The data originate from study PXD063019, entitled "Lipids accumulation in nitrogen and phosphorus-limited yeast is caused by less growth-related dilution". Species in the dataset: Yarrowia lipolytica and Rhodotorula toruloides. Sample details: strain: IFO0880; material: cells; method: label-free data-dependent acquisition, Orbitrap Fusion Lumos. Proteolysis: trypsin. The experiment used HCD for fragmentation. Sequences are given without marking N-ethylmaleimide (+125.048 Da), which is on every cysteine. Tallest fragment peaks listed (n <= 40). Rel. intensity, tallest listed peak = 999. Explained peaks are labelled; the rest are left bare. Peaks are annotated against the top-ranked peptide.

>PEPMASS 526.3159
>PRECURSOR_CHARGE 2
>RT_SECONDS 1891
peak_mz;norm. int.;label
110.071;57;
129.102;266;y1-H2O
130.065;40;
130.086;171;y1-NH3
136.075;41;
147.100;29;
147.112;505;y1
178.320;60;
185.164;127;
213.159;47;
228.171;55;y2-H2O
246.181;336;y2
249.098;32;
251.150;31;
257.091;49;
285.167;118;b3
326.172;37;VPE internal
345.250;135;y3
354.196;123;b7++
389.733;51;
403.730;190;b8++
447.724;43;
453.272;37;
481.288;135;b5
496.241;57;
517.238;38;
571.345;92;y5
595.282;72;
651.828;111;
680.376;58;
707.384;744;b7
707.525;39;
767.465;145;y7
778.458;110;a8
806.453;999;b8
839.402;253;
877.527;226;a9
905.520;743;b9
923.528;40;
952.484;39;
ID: AGRPVPEVVK
Match confidence: 99%
Precursor error: -1.3 ppm; Bonds covered: 5 of 9; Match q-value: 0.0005; Measured neutral mass: 1050.617 Da; Specificity: one end was not made by the enzyme